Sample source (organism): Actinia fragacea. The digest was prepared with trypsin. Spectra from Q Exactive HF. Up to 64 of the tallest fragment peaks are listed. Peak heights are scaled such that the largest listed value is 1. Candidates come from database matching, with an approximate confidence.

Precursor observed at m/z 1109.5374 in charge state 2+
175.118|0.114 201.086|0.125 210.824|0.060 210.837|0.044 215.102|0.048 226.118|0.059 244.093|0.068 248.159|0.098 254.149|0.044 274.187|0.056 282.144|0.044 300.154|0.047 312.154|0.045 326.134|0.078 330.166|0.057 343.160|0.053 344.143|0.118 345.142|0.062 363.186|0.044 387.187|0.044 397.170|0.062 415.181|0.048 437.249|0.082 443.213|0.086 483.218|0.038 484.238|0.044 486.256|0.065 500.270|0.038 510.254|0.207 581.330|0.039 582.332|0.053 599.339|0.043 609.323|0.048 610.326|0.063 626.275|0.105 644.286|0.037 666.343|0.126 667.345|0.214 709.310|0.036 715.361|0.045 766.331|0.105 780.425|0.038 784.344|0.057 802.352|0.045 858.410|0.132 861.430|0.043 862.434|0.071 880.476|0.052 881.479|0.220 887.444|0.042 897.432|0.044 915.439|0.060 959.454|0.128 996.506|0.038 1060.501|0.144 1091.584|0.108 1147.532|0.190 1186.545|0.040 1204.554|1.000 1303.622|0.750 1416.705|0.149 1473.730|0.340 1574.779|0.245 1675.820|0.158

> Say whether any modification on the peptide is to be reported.
None to report.

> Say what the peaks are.
175.118 (y1+), 201.086 (b2+), 215.102 (internal VD), 244.093 (internal DQ), 274.187 (y2+), 282.144 (b3-H2O+), 300.154 (b3+), 343.160 (internal VDQ), 345.142 (internal DQT), 387.187 (a4+), 397.170 (b4-H2O+), 415.181 (b4+), 437.249 (y3+), 626.275 (b6-H2O+), 644.286 (b6+), 784.344 (b8-H2O+), 802.352 (b8+), 858.410 (y7+), 887.444 (a9+), 897.432 (b9-H2O+), 915.439 (b9+), 959.454 (y8+), 1060.501 (y9+), 1147.532 (y10+), 1186.545 (y11-H2O+), 1204.554 (y11+), 1303.622 (y12+), 1416.705 (y13+), 1473.730 (y14+), 1574.779 (y15+), 1675.820 (y16+)

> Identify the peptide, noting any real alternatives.
EAVDQTTGIVGSTTGSNYYVR (high)

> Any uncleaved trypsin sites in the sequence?
None.

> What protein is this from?
26S proteasome regulatory subunit 6B (LOC116303493, A0A6P8IRN0, Actinia tenebrosa), residues 91 to 111.

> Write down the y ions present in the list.
y1, y2, y3, y7, y8, y9, y10, y11, y12, y13, y14, y15 and y16.

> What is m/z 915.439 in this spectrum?
That's b9+ at m/z 915.439, in other words the first 9 residues (EAVDQTTGI), charge 1+.